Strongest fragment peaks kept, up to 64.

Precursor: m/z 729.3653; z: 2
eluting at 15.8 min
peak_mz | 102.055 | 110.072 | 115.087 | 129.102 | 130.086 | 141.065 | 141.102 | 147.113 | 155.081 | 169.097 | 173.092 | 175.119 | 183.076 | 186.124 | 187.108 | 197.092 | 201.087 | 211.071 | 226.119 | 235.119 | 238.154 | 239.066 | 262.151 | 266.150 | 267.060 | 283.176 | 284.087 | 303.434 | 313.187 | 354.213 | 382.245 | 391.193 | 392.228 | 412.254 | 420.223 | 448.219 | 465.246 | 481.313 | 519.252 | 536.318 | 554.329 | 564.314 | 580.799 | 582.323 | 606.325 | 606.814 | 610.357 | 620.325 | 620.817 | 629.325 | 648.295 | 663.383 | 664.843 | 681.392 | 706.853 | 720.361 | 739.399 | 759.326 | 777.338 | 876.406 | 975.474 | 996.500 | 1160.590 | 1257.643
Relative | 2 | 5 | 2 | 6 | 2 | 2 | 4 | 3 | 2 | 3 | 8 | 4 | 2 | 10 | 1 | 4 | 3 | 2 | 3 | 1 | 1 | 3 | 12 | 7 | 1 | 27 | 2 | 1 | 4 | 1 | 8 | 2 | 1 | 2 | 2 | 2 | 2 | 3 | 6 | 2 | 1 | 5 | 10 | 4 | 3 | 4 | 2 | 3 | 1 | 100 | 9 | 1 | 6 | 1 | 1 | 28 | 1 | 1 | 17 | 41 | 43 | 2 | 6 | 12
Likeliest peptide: EAPK[+57.0215]VVEEQESR 90%
Elemental formula: C60H100N18O24; Mass error: +0.2 ppm; Bond coverage: 11 of 11; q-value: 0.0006; Order taken from the database: none
Ions assigned: y1+ at 175.119, y2+ at 262.151, y3+ at 391.193, y4+ at 519.252, y5+ at 648.295, y6+ at 777.338, y7+ at 876.406, y8+ at 975.474, y9+ at 1160.590, y9++ at 580.799, y10+ at 1257.643, y10++ at 629.325, y11++ at 664.843, b2+ at 201.087, b5+ at 582.323, b6+ at 681.392, y6-H2O+ at 759.326, y10-H2O++ at 620.325, y10-NH3++ at 620.817, b2-H2O+ at 183.076, b4-H2O+ at 465.246, b5-H2O+ at 564.314, b6-H2O+ at 663.383, a1+ at 102.055, a2+ at 173.092, a5+ at 554.329, precursor-H2O++ at 720.361, int AP-CO at 141.102, int AP at 169.097, int PK[+57.0215] at 283.176, int APK[+57.0215] at 354.213, int PK[+57.0215]V at 382.245, int PK[+57.0215]VV at 481.313, int PK[+57.0215]VVE at 610.357, int PK[+57.0215]VVEE at 739.399

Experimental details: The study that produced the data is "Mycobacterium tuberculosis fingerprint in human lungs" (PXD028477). Organisms in this study: Homo sapiens and Mycobacterium tuberculosis H37Rv. Proof-of-concept study testing whether pulmonary tuberculosis can be diagnosed from exhaled breath condensate (EBC) by detecting Mycobacterium tuberculosis lipids, lipoarabinomannan and proteins. Label-free proteomics compared individual EBCs from smear-positive adult TB patients and culture- or smear-positive children with healthy adults, healthy children and adults with bacterial pneumonia, and followed some children during anti-TB treatment. Digestion protease: trypsin. Acquisition instrument: Q Exactive HF-X.